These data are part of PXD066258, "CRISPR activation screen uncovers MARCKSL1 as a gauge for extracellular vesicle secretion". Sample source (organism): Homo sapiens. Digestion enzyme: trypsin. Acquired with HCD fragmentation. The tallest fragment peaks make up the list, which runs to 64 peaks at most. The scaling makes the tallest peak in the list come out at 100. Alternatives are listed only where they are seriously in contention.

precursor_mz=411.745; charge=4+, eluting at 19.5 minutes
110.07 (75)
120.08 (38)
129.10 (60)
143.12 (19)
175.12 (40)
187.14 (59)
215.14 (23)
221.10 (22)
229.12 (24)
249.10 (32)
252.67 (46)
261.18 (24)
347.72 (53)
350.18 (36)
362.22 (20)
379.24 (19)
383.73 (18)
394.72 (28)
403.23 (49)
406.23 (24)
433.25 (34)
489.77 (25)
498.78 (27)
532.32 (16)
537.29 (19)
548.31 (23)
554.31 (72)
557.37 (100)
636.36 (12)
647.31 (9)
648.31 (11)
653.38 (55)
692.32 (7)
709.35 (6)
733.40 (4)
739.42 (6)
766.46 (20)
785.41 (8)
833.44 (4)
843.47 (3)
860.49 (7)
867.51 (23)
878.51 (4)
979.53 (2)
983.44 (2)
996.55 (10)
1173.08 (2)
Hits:
* KLHAVVETLVNHRK (99%)
Molecular formula: C73H126N24O19; Monoisotopic mass: 1642.9631 Da; Bond coverage: 7 of 13; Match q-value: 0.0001; Taxon: Homo sapiens
Fragment assignments: 110.07 (H immonium), 129.10 (y1-H2O), 362.22 (b3-NH3), 379.24 (b3), 383.73 (y6^2), 433.25 (b4-NH3), 489.77 (y8-H2O^2), 498.78 (y8^2), 532.32 (b5-NH3), 537.29 (y4-NH3), 548.31 (y9^2), 554.31 (y4), 636.36 (y5-NH3), 653.38 (y5), 766.46 (y6), 860.49 (b8-H2O), 867.51 (y7), 878.51 (b8), 979.53 (y8-NH3), 996.55 (y8)